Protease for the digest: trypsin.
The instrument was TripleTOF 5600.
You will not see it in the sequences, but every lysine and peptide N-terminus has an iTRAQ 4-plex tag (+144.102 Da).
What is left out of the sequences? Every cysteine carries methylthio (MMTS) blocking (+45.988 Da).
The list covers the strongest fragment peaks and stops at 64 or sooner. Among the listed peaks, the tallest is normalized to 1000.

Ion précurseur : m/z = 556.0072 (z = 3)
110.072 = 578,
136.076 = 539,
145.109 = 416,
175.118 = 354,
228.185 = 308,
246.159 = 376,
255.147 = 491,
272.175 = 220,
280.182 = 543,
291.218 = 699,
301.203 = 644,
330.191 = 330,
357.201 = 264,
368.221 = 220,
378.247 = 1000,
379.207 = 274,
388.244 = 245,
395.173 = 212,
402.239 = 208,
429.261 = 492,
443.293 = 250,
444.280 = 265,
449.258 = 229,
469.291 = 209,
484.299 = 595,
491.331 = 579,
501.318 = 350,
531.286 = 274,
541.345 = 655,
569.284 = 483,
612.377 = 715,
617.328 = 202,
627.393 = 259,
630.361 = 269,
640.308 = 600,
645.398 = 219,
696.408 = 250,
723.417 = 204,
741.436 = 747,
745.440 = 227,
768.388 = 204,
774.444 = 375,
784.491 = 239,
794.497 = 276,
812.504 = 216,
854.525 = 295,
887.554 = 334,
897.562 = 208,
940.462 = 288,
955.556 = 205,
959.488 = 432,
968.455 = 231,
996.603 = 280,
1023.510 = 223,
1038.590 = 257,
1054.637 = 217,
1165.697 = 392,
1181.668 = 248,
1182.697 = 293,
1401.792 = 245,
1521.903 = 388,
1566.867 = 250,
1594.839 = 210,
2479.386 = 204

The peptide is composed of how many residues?
It has 14 residues.

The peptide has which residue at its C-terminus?
It is arginine (R).

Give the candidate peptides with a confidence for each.
  TVRPITIEAGVLPR - 0.99

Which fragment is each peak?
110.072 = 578 unassigned,
136.076 = 539 unassigned,
145.109 = 416 intact tag,
175.118 = 354 y1,
228.185 = 308 unassigned,
246.159 = 376 b1,
255.147 = 491 y2-17,
272.175 = 220 y2,
280.182 = 543 unassigned,
291.218 = 699 unassigned,
301.203 = 644 unassigned,
330.191 = 330 unassigned,
357.201 = 264 unassigned,
368.221 = 220 unassigned,
378.247 = 1000 unassigned,
379.207 = 274 unassigned,
388.244 = 245 unassigned,
395.173 = 212 unassigned,
402.239 = 208 unassigned,
429.261 = 492 unassigned,
443.293 = 250 unassigned,
444.280 = 265 unassigned,
449.258 = 229 unassigned,
469.291 = 209 unassigned,
484.299 = 595 b3-17,
491.331 = 579 unassigned,
501.318 = 350 b3,
531.286 = 274 unassigned,
541.345 = 655 y5,
569.284 = 483 unassigned,
612.377 = 715 y6,
617.328 = 202 unassigned,
627.393 = 259 unassigned,
630.361 = 269 unassigned,
640.308 = 600 unassigned,
645.398 = 219 unassigned,
696.408 = 250 unassigned,
723.417 = 204 y7-18,
741.436 = 747 y7,
745.440 = 227 unassigned,
768.388 = 204 unassigned,
774.444 = 375 unassigned,
784.491 = 239 unassigned,
794.497 = 276 b6-18,
812.504 = 216 b6,
854.525 = 295 y8,
887.554 = 334 unassigned,
897.562 = 208 unassigned,
940.462 = 288 unassigned,
955.556 = 205 y9,
959.488 = 432 unassigned,
968.455 = 231 unassigned,
996.603 = 280 unassigned,
1023.510 = 223 unassigned,
1038.590 = 257 unassigned,
1054.637 = 217 b8,
1165.697 = 392 y11,
1181.668 = 248 unassigned,
1182.697 = 293 b10,
1401.792 = 245 unassigned,
1521.903 = 388 unassigned,
1566.867 = 250 unassigned,
1594.839 = 210 unassigned,
2479.386 = 204 unassigned

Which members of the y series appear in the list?
y1, y2, y5, y6, y7, y8, y9 and y11.

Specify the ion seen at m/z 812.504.
m/z 812.504 is labelled b6, which refers to the first 6 residues (TVRPIT), charge 1+.

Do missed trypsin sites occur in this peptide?
Zero.

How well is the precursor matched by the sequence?
The m/z calculates to 556.0093, so the error is -3.7 ppm.